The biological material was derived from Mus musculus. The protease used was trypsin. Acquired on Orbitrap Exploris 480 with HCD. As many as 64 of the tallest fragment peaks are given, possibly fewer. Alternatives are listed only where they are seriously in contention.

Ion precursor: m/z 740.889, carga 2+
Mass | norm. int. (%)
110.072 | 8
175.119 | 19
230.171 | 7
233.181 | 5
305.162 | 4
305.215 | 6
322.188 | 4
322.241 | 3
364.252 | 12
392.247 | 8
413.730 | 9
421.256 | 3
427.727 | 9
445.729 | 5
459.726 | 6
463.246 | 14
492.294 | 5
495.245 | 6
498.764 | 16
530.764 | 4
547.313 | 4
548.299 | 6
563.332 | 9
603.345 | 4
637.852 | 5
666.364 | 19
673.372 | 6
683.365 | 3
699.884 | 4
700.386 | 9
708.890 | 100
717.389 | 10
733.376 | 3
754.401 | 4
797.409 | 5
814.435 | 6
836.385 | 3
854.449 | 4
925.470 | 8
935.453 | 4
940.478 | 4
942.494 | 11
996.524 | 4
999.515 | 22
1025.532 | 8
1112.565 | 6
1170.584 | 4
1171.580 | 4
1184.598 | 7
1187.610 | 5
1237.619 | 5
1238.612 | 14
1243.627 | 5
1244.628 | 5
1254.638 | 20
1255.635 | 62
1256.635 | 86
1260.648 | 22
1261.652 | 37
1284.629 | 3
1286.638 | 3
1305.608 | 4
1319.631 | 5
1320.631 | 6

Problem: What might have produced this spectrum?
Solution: [TMTpro]-SM[Oxidation]QNHAAVFR (confidence 0.99)

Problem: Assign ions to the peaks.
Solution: 175.119 (y(1)); 322.188 (y(2)); 421.256 (y(3)); 492.294 (y(4)); 563.332 (y(5)); 700.386 (y(6)); 814.435 (y(7)); 942.494 (y(8)); 392.247 (b(1)); 459.726 (b(5)++); 495.245 (b(6)++); 530.764 (b(7)++); 305.162 (y(2)-NH3); 683.365 (y(6)-NH3); 797.409 (y(7)-NH3); 925.470 (y(8)-NH3); 1025.532 (y(9)-CH4SO); 603.345 (b(3)-CH4SO); 717.389 (b(4)-CH4SO); 854.449 (b(5)-CH4SO); 996.524 (b(7)-CH4SO); 364.252 (a(1)); 708.890 (parent-CH4SO++); 110.072 (imm H); 305.215 (tag ion)

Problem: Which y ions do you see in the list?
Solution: y1, y2, y3, y4, y5, y6, y7 and y8.